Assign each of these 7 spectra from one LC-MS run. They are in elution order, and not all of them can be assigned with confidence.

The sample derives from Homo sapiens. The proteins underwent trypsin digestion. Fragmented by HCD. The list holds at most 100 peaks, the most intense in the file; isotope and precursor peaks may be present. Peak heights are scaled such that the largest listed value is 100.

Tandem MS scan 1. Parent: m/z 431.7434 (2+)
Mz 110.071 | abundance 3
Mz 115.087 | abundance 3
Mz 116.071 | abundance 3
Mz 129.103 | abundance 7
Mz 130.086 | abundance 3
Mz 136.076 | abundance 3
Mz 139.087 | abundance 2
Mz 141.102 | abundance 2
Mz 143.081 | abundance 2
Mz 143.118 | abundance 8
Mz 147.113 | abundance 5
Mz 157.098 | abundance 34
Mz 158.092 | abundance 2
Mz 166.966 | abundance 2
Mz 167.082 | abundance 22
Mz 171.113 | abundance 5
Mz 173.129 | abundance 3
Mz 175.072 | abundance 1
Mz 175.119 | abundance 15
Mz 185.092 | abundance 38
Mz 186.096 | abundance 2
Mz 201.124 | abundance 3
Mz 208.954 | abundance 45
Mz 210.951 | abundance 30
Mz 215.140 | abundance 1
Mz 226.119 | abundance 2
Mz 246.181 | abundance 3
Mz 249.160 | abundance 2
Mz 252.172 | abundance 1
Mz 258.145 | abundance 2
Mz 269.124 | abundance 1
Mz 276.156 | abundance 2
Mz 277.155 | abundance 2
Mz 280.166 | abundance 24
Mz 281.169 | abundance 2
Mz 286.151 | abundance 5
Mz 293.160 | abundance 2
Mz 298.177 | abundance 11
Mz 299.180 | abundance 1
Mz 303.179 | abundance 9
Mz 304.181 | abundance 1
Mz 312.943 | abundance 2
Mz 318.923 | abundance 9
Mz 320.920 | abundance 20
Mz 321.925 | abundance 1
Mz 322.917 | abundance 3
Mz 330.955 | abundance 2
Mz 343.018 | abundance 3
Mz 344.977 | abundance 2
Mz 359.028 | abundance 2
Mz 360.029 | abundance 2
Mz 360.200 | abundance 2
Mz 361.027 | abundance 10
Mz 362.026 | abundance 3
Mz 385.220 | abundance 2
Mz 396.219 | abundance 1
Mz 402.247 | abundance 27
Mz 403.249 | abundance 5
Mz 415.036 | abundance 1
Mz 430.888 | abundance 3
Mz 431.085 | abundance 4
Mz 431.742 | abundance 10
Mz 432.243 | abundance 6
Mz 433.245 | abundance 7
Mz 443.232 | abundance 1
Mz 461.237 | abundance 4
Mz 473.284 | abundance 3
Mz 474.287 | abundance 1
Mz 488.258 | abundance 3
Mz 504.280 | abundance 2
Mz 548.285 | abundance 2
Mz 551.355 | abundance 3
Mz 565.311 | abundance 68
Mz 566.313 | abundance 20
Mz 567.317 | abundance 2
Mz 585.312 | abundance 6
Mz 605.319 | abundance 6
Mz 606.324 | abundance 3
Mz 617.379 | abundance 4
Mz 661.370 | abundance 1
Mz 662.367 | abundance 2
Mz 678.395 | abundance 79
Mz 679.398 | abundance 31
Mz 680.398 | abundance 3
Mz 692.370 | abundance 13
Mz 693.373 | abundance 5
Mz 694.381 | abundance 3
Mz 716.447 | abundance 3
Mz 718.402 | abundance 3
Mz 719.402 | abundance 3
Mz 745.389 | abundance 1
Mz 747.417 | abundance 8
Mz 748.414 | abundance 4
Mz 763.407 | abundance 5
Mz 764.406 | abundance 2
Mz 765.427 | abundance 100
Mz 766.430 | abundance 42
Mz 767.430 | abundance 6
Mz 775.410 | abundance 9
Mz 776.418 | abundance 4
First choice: PSLYVQR (secure, 99%)
Modifications: none
Calculated monoisotopic mass: 861.4709 Da
Matched intensity: 68%
Protein match: Mitotic interactor and substrate of PLK1 (MISP, Q8IVT2)
Position in protein: 347-353
Observed mass: 861.472 Da
Fragment matches:
y6+: 765.43
y5+: 678.40
y4+: 565.31
y6+ iso1: 766.43
b2+: 185.09
a2+: 157.10
y5+ iso1: 679.40
y3+: 402.25
b3-H2O+: 280.17
b2-H2O+: 167.08
y4+ iso1: 566.31
y1+: 175.12
b3+: 298.18
p++: 431.74
y2+: 303.18
y6-H2O+: 747.42
a4+: 433.25
p++ iso1: 432.24
y6+ iso2: 767.43
y3+ iso1: 403.25
y2-NH3+: 286.15
y6-H2O+ iso1: 748.41
b4+: 461.24
int SL: 201.12
int SL-CO: 173.13
Y immonium: 136.08
y5+ iso2: 680.40
y4-NH3+: 548.29
y4+ iso2: 567.32
y1-NH3+: 158.09
b3-H2O+ iso1: 281.17
b2+ iso1: 186.10
int LYVQ: 504.28
y3-NH3+: 385.22
int LY-CO: 249.16
int LY: 277.16
b3+ iso1: 299.18
b4-H2O+: 443.23
y5-NH3+: 661.37
y2+ iso1: 304.18

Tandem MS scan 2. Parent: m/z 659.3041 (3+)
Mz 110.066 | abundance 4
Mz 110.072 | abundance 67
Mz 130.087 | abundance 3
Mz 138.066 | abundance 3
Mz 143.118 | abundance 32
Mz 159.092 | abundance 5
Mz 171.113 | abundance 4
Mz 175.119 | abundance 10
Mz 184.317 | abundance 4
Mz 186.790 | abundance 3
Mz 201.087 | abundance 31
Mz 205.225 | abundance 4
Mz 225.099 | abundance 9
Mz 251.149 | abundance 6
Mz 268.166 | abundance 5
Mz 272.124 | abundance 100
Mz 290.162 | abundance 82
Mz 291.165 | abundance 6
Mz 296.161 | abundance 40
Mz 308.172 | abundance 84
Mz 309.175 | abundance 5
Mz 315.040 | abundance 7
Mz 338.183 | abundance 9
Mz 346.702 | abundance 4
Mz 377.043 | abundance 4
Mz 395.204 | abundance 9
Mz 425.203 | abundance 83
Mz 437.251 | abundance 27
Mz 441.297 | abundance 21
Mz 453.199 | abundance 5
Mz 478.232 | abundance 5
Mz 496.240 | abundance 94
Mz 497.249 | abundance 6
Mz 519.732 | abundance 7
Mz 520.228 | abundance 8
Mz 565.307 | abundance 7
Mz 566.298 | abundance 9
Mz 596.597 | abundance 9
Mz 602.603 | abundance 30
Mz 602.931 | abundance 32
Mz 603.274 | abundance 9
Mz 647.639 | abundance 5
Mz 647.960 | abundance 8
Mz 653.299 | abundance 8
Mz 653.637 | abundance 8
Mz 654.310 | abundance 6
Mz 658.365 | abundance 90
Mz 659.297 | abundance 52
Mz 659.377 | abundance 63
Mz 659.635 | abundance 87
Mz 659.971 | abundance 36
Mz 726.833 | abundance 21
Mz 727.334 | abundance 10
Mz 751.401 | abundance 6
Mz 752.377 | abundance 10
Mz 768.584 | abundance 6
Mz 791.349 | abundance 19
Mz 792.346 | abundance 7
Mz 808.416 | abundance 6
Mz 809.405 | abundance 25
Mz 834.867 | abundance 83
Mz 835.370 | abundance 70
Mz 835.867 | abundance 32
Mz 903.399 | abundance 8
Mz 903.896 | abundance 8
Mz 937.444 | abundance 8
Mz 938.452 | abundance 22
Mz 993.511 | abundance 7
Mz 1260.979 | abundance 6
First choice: GLHSENREDEGWQ(deam)VYR (probable, 90%); or GLHSEN(deam)REDEGWQVYR (outside chance, 10%)
Localization is not certain.
Modifications: deamidation on Q13
Calculated monoisotopic mass: 1974.8820 Da
Matched intensity: 44%
Protein match: Mitotic interactor and substrate of PLK1 (MISP, Q8IVT2)
Position in protein: 81-96
Observed mass: 1974.890 Da
Fragment matches (best match):
b3+: 308.17
y13++: 834.87
b3-H2O+: 290.16
y13++ iso1: 835.37
H immonium: 110.07
y13++ iso2: 835.87
a2+: 143.12
y14+++: 602.60
y3+: 437.25
y6+: 809.41
y11++: 726.83
y12++: 791.35
y1+: 175.12
y11++ iso1: 727.33
y5+: 752.38
int HS: 225.10
b4+: 395.20
y4+: 566.30
y2+: 338.18
y14++ iso1: 903.90
p-H2O+++: 653.30
y14++: 903.40
p-H2O+++ iso1: 653.64
b9++: 519.73
b3-H2O+ iso1: 291.17
int LH: 251.15
b3+ iso1: 309.18
W immonium: 159.09
b2+: 171.11

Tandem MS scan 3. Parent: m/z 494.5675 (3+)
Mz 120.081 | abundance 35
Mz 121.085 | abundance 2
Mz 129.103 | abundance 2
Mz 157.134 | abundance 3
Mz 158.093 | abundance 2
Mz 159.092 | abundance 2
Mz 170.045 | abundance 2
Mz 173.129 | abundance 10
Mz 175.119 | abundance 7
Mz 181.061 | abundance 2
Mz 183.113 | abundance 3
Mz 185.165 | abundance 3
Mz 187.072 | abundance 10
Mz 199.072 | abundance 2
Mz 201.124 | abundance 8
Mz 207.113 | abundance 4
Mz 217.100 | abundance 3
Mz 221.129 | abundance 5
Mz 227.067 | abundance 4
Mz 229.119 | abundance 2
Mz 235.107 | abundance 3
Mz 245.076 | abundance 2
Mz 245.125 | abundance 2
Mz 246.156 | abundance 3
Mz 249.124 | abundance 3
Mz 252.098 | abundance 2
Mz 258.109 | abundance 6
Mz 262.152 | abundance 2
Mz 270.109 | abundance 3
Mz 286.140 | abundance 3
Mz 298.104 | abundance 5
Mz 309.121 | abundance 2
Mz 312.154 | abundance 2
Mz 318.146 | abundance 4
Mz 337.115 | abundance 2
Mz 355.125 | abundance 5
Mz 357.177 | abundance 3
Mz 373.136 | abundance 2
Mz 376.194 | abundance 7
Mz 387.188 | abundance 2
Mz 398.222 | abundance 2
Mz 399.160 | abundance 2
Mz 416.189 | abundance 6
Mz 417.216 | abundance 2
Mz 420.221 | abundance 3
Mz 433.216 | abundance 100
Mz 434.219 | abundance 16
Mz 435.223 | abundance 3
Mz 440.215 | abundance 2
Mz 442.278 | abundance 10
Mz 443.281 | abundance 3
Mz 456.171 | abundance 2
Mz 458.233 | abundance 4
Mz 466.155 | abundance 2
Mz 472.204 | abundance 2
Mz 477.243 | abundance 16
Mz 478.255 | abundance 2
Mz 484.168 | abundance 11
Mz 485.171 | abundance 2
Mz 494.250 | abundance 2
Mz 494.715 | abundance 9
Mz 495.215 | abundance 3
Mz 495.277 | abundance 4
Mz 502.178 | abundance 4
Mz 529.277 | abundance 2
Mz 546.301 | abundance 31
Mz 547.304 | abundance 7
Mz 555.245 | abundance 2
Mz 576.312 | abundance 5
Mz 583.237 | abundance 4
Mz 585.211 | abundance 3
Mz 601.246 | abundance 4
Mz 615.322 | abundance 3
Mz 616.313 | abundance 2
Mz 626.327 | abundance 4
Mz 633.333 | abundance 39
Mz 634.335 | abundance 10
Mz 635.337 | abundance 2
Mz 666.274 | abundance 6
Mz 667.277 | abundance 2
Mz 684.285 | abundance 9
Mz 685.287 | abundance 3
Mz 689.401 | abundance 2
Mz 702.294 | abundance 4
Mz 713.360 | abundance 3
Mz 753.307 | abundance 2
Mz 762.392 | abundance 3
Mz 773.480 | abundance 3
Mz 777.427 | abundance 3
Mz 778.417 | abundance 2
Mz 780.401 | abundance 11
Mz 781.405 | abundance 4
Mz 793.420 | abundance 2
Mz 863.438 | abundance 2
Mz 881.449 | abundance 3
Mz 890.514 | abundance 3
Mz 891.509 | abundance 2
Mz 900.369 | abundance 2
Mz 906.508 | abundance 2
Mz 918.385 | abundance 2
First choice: EDAGEVTFSLGNSR (secure, 99%)
Modifications: none
Calculated monoisotopic mass: 1480.6794 Da
Matched intensity: 73%
Protein match: Obscurin-like protein 1 (OBSL1, O75147)
Position in protein: 490-503
Observed mass: 1480.681 Da
Fragment matches:
y4+: 433.22
y6+: 633.33
F immonium: 120.08
y5+: 546.30
y4+ iso1: 434.22
y7+: 780.40
b5-H2O+: 484.17
int VT-CO: 173.13
y6+ iso1: 634.34
int DA: 187.07
b7-H2O+: 684.29
int VT: 201.12
y3+: 376.19
y5+ iso1: 547.30
y1+: 175.12
int AGE: 258.11
y4-NH3+: 416.19
b3-H2O+: 298.10
b4-H2O+: 355.13
int TF-CO: 221.13
b6+: 601.25
b6-H2O+: 583.24
y7+ iso1: 781.41
b7+: 702.29
b2-H2O+: 227.07
int FS-CO: 207.11
b5+: 502.18
int AGEV: 357.18
y7-H2O+: 762.39
int GEV: 286.14
int TF: 249.12
y8+: 881.45
b7-H2O+ iso1: 685.29
int FS: 235.11
y6-H2O+: 615.32
int VT-H2O: 183.11
int VTFS: 435.22
F immonium iso1: 121.09
y2+: 262.15
y8-H2O+: 863.44
b5-H2O+ iso1: 485.17
int EV: 229.12
b4+: 373.14
y2-NH3+: 245.13
b9-H2O+: 918.39
int GEVT: 387.19
y5-NH3+: 529.28
y1-NH3+: 158.09
y6+ iso2: 635.34
b2+: 245.08

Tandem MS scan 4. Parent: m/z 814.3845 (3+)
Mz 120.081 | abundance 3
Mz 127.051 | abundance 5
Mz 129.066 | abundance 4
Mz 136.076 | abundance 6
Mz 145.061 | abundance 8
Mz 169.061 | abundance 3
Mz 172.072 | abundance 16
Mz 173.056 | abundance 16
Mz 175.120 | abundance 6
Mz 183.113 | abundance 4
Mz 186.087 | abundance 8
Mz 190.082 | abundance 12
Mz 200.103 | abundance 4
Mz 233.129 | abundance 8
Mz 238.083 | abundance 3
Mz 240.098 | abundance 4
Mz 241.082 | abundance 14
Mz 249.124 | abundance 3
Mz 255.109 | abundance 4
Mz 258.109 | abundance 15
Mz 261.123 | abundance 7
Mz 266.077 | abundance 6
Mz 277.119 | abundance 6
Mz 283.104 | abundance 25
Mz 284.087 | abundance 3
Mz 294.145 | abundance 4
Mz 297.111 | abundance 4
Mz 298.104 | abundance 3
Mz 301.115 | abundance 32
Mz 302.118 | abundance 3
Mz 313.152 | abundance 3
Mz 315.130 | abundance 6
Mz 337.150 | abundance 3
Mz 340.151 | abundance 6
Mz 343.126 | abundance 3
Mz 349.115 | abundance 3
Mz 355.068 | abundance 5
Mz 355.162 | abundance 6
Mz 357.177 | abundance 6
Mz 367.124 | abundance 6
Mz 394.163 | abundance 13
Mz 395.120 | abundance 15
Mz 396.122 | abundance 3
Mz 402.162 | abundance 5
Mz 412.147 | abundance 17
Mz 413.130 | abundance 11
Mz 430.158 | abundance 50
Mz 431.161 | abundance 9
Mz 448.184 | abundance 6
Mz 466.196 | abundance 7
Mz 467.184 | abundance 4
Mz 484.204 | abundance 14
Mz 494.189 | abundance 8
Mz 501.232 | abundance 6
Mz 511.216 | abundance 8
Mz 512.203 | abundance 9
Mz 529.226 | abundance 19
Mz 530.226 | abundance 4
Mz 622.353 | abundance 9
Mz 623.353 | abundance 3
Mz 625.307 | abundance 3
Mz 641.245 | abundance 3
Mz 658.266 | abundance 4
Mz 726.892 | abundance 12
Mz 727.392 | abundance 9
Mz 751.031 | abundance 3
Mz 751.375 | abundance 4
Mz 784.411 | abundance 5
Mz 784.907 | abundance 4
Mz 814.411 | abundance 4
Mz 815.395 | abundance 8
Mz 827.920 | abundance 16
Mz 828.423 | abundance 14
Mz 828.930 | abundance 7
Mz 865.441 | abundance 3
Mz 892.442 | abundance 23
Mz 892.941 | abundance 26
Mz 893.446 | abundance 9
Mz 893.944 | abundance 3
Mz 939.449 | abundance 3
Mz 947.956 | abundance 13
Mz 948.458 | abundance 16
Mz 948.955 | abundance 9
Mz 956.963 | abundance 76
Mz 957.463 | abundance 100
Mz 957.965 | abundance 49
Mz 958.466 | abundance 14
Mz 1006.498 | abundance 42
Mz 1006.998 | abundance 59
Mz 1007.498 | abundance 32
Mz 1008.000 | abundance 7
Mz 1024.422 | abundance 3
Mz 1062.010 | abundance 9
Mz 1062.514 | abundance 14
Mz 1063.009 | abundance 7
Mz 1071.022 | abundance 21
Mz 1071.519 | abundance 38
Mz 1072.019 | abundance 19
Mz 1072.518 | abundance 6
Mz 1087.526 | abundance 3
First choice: DGQEVEESDFVVLENEGPHRR (secure, 99%)
Modifications: none
Calculated monoisotopic mass: 2440.1255 Da
Matched intensity: 79%
Protein match: Obscurin-like protein 1 (OBSL1, O75147)
Position in protein: 843-863
Observed mass: 2440.132 Da
Fragment matches:
y16++ iso1: 957.46
y16++: 956.96
y17++ iso1: 1007.00
b4+: 430.16
y16++ iso2: 957.97
y17++: 1006.50
y18++ iso1: 1071.52
y17++ iso2: 1007.50
b3+: 301.12
y15++ iso1: 892.94
b3-H2O+: 283.10
y15++: 892.44
y18++: 1071.02
y18++ iso2: 1072.02
b5+: 529.23
b4-H2O+: 412.15
b2+: 173.06
y16-H2O++ iso1: 948.46
y14++: 827.92
int QE: 258.11
y14++ iso1: 828.42
y16++ iso3: 958.47
y18-NH3++: 1062.51
y16-H2O++: 947.96
y12++: 726.89
b4-NH3+: 413.13
b4+ iso1: 431.16
y18-H2O++: 1062.01
b5-NH3+: 512.20
y15++ iso2: 893.45
y5+: 622.35
y12++ iso1: 727.39
y16-H2O++ iso2: 948.96
int GQ: 186.09
b5-H2O+: 511.22
a2+: 145.06
y18-NH3++ iso1: 1063.01
y17++ iso3: 1008.00
y14++ iso2: 828.93
y1+: 175.12
y18++ iso3: 1072.52
int GQE: 315.13
a5+: 501.23
int QEV: 357.18
y13++: 784.41
a4+: 402.16
int QE-H2O: 240.10
b6+: 658.27
b5+ iso1: 530.23
y13++ iso1: 784.91
y15++ iso3: 893.94
F immonium: 120.08
y7+: 865.44
b3-NH3+: 284.09
b3+ iso1: 302.12
b6-NH3+: 641.25
y5+ iso1: 623.35

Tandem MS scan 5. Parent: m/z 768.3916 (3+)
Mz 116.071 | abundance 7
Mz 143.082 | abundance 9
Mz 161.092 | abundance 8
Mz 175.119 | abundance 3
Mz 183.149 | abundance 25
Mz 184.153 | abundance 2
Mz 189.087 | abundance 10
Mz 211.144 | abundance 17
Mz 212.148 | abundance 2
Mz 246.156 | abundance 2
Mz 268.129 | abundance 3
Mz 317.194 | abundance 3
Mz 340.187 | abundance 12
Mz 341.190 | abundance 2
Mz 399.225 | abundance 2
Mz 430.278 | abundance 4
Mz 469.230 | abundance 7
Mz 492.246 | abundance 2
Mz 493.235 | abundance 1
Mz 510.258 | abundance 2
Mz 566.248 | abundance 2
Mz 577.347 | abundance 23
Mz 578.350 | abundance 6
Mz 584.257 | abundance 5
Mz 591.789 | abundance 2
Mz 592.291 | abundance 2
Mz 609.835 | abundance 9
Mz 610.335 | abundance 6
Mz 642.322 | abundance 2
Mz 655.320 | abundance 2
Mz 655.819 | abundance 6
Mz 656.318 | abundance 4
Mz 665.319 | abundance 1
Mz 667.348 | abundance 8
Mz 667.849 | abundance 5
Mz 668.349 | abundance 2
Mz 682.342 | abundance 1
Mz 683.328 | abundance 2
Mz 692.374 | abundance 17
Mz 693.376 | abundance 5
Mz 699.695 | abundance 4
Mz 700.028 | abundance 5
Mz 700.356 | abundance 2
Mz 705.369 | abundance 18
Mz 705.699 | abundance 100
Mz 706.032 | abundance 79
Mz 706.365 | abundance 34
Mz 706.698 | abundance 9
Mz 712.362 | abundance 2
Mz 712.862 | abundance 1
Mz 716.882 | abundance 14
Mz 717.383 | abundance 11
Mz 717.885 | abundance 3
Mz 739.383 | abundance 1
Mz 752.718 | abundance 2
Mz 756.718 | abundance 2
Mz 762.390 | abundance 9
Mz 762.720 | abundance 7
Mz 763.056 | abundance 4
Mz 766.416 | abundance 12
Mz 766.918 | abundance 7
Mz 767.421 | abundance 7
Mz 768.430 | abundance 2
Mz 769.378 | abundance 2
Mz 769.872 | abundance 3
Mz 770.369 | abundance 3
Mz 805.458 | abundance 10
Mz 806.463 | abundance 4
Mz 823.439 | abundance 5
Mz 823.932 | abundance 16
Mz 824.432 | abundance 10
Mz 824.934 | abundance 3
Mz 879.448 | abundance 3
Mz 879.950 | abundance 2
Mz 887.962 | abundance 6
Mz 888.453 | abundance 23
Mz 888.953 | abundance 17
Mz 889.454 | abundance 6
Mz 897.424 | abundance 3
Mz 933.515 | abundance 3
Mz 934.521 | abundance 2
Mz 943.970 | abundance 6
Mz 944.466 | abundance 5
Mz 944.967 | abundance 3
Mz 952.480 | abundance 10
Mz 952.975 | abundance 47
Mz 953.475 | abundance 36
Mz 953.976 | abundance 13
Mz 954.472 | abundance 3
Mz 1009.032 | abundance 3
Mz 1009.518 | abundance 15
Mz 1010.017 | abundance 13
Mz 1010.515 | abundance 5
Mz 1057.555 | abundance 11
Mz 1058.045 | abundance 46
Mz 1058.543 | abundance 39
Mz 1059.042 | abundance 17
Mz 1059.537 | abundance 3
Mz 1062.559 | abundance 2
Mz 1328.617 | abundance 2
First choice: STPLEEN(deam)VVDREQIDFLAAR (secure, 99%)
Modifications: deamidation on N7
Calculated monoisotopic mass: 2302.1441 Da
Matched intensity: 88%
Protein match: Mitotic interactor and substrate of PLK1 (MISP, Q8IVT2)
Position in protein: 178-197
Observed mass: 2302.153 Da
Fragment matches:
y18+++: 705.70
y18+++ iso1: 706.03
y16++: 952.98
y18++: 1058.05
y18++ iso1: 1058.54
y16++ iso1: 953.48
y18+++ iso2: 706.37
int PL-CO: 183.15
y5+: 577.35
y15++: 888.45
int PL: 211.14
y18++ iso2: 1059.04
y15++ iso1: 888.95
y6+: 692.37
y14++: 823.93
y17++: 1009.52
y12++: 716.88
y16++ iso2: 953.98
y17++ iso1: 1010.02
int PLE: 340.19
y13++: 766.42
y12++ iso1: 717.38
y14++ iso1: 824.43
y7+: 805.46
b2+: 189.09
int AA: 143.08
y10++: 609.84
y18+++ iso3: 706.70
p-H2O+++: 762.39
a2+: 161.09
y11++: 667.35
y13++ iso2: 767.42
y13++ iso1: 766.92
p-H2O+++ iso1: 762.72
int PLEE: 469.23
y5+ iso1: 578.35
y16-H2O++: 943.97
y10++ iso1: 610.34
y15++ iso2: 889.45
y17++ iso2: 1010.52
int PLEEN(deam): 584.26
y11++ iso1: 667.85
y16-H2O++ iso1: 944.47
y6+ iso1: 693.38
p-H2O+++ iso2: 763.06
y4+: 430.28
y7+ iso1: 806.46
y14++ iso2: 824.93
y18++ iso3: 1059.54
y3+: 317.19
y8+: 933.52
y12++ iso2: 717.89
b3-H2O+: 268.13
y15-H2O++: 879.45
y16++ iso3: 954.47
y1+: 175.12
y16-H2O++ iso2: 944.97
y11++ iso2: 668.35
int PLEEN(deam)V: 683.33
y15-H2O++ iso1: 879.95
int PLE iso1: 341.19
int PL-CO iso1: 184.15
b5-H2O+: 510.26
int PL iso1: 212.15
y8+ iso1: 934.52
y2+: 246.16
b4+: 399.23
y9+: 1062.56
y19+++: 739.38

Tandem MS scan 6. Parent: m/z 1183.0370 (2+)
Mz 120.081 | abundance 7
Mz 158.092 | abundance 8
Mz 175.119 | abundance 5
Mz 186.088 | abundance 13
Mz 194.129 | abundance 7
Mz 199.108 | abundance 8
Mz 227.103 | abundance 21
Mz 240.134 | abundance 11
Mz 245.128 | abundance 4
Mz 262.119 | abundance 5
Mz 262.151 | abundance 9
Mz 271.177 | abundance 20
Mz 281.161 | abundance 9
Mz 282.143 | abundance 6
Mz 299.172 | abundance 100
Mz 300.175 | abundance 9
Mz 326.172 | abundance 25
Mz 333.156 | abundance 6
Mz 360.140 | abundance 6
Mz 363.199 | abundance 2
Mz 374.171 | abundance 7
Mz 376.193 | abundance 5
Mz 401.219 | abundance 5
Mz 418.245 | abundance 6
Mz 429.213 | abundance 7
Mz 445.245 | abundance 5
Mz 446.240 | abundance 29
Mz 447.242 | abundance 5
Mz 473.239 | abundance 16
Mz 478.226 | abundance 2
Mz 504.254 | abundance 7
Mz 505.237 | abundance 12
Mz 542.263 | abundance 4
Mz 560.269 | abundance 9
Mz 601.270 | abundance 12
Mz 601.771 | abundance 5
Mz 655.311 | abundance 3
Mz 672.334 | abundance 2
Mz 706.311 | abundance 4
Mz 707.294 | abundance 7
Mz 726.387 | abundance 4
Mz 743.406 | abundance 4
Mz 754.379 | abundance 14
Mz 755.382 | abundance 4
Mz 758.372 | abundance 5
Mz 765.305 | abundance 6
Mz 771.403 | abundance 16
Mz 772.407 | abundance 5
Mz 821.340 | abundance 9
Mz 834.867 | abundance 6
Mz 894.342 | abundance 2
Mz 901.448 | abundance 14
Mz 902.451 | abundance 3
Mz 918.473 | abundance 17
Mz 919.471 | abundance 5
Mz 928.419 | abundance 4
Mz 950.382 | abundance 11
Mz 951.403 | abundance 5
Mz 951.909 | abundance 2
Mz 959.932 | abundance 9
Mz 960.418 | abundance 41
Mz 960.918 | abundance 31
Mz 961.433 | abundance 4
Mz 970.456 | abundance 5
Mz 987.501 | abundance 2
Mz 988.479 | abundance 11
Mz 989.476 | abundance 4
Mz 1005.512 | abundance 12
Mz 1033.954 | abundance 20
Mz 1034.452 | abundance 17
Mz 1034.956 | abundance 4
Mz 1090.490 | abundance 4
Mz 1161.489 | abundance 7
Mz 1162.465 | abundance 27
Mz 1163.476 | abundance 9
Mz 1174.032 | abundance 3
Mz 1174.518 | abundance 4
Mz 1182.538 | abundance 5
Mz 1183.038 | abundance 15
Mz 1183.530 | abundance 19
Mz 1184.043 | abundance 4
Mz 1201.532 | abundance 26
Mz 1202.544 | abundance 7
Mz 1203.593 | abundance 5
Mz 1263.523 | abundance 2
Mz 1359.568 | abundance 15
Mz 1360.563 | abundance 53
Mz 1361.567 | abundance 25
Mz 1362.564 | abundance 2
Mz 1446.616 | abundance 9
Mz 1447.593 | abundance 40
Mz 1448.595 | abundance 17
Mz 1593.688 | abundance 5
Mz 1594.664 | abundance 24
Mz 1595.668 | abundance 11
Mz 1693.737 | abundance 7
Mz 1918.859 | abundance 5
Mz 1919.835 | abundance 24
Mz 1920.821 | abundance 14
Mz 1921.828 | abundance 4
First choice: NALFPEVFSPTPDENSDQ(deam)NSR (favoured, 75%); or NALFPEVFSPTPDEN(deam)SDQNSR (outside chance, 20%)
Localization is not certain.
Protein match: Mitotic interactor and substrate of PLK1 (MISP, Q8IVT2)
Position in protein: 567-587
Observed mass: 2364.059 Da
Fragment matches (best match):
b3+: 299.17
y12+: 1360.56
y17++: 960.42
y13+: 1447.59
y17++ iso1: 960.92
b4+: 446.24
y10+: 1162.47
y12+ iso1: 1361.57
int PEV: 326.17
y17+: 1919.84
y14+: 1594.66
int PE: 227.10
y18++: 1033.95
a3+: 271.18
p++ iso1: 1183.53
b8+: 918.47
y18++ iso1: 1034.45
y13+ iso1: 1448.60
b7+: 771.40
int FPEV: 473.24
p++: 1183.04
b7-NH3+: 754.38
b8-NH3+: 901.45
b2+: 186.09
y4+: 505.24
b9+: 1005.51
y14+ iso1: 1595.67
y8+: 950.38
b9-NH3+: 988.48
b3+ iso1: 300.18
y7+: 821.34
b3-H2O+: 281.16
int PEVFS: 560.27
y2+: 262.15
y10+ iso1: 1163.48
a2+: 158.09
int PT: 199.11
F immonium: 120.08
y6+: 707.29
b4-NH3+: 429.21
y15+: 1693.74
int FPE: 374.17
b3-NH3+: 282.14
a4+: 418.25
y3+: 376.19
b4+ iso1: 447.24
b11+: 1203.59
b8+ iso1: 919.47
y1+: 175.12
y17-H2O++: 951.40
b7+ iso1: 772.41
b7-NH3+ iso1: 755.38
a7+: 743.41
y19++: 1090.49
y2-NH3+: 245.13
b9-NH3+ iso1: 989.48
p-NH3++: 1174.52
y18++ iso2: 1034.96
b6-NH3+: 655.31
b8-NH3+ iso1: 902.45
p-H2O++: 1174.03
y17-H2O++ iso1: 951.91
b6+: 672.33
y12+ iso2: 1362.56
b9-H2O+: 987.50
y11+: 1263.52

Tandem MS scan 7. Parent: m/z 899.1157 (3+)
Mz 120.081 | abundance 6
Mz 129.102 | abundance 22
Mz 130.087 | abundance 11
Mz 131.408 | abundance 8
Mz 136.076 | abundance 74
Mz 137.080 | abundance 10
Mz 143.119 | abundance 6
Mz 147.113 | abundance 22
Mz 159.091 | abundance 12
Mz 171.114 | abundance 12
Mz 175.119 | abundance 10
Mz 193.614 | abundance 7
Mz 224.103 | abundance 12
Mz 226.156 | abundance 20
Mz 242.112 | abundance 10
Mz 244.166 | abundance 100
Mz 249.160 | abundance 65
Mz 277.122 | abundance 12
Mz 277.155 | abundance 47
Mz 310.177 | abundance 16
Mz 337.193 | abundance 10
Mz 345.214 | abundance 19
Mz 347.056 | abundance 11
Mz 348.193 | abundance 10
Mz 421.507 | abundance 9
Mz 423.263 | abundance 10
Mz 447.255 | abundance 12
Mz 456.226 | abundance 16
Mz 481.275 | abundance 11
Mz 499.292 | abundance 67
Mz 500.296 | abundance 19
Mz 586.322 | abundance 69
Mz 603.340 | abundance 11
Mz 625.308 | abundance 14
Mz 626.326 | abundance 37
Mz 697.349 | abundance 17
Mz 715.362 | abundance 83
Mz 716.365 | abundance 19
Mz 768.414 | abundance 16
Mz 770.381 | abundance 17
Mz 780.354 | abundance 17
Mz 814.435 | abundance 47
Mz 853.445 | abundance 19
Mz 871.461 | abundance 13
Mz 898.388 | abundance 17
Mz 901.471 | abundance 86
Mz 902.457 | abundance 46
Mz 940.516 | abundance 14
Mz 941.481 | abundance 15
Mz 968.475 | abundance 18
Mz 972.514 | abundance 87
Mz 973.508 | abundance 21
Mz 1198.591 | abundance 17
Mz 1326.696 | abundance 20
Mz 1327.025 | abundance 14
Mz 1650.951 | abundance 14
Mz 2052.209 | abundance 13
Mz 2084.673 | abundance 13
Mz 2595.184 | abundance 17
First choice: AVPTWASVQ(deam)VVDDPGSLASVESPGTPK (probable, 90%)
Modifications: deamidation on Q9
Calculated monoisotopic mass: 2694.3388 Da
Matched intensity: 57%
Protein match: Mitotic interactor and substrate of PLK1 (MISP, Q8IVT2)
Position in protein: 263-289
Observed mass: 2694.325 Da
Fragment matches:
y2+: 244.17
y10+: 972.51
y9+: 901.47
y7+: 715.36
y6+: 586.32
y5+: 499.29
y8+: 814.44
b6+: 626.33
y1-H2O+: 129.10
y1+: 147.11
y2-H2O+: 226.16
y14+: 1326.70
y5+ iso1: 500.30
y3+: 345.21
y7+ iso1: 716.37
y7-H2O+: 697.35
int PTWA: 456.23
b9+: 941.48
W immonium: 159.09
b2+: 171.11
int PGS-H2O: 224.10
y1-NH3+: 130.09
y5-H2O+: 481.28
int PGS: 242.11
a2+: 143.12